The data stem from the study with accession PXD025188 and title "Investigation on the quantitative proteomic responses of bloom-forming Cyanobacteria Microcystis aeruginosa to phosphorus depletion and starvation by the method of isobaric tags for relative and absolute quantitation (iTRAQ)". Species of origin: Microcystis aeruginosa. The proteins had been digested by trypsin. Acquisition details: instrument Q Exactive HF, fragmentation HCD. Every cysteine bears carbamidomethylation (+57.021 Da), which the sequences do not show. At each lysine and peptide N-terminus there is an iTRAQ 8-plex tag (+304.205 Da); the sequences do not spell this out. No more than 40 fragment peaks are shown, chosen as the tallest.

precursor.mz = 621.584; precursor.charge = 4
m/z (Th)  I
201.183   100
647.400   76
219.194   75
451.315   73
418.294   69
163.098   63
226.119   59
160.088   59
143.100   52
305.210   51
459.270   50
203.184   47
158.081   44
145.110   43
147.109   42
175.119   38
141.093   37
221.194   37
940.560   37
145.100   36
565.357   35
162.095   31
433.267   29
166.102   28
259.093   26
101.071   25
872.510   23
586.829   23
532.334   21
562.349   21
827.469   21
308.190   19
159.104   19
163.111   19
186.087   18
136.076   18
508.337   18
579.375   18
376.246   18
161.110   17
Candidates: {"QVTVNAAGGAGGFGGQGGQGGK": "60%", "another sequence or form": "40%"}
Neutral mass: 2482.307 Da
Assignments: 451.315 -> y1+; 305.210 -> cleaved tag; 565.357 -> y3+; 433.267 -> b1+; 101.071 -> imm Q; 532.334 -> b2+; 508.337 -> y2+